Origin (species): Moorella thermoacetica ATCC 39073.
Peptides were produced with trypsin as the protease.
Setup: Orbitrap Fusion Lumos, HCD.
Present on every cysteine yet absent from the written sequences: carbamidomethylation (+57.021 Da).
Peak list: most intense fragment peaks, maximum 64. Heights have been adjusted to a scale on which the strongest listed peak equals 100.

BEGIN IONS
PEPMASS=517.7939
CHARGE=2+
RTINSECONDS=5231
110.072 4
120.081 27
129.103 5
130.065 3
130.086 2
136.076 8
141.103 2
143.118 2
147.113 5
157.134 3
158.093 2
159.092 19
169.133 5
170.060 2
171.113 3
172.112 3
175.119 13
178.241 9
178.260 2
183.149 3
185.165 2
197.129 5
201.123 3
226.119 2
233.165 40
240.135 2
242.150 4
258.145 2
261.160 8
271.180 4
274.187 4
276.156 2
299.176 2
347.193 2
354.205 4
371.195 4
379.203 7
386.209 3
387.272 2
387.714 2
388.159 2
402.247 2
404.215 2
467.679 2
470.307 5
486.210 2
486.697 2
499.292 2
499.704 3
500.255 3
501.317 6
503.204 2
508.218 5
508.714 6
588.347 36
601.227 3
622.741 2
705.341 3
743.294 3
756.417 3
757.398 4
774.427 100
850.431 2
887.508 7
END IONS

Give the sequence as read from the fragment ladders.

The precursor at m/z 517.7939, charge 2+, has a neutral mass of 1033.573 Da.

y fragments, read from the C-terminus, starting with one water and one proton (19.018):
y1 175.119: +156.101 = R
y2 274.187: +99.068 = V
y3 387.272: +113.085 = L/I
y4 501.317: +114.045 = N
y5 588.347: +87.030 = S
y6 774.427: +186.080 = W
y7 887.508: +113.081 = L/I
MH+ exceeds the last y ion by 147.07, corresponding to F

Answer: the peptide is FLWSNIVR, with calculated mass 1033.571 Da. These steps cannot tell L from I.

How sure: 99%
Peak labels: y(1) (175.119), y(2) (274.187), y(3) (387.272), y(4) (501.317), y(5) (588.347), y(6) (774.427), y(6)++ (387.714), y(7) (887.508), b(2) (261.160), y(1)-NH3 (158.093), y(6)-H2O (756.417), y(6)-NH3 (757.398), y(6)-NH3++ (379.203), a(2) (233.165), internal-WSN (388.159), immonium F (120.081), immonium W (159.092)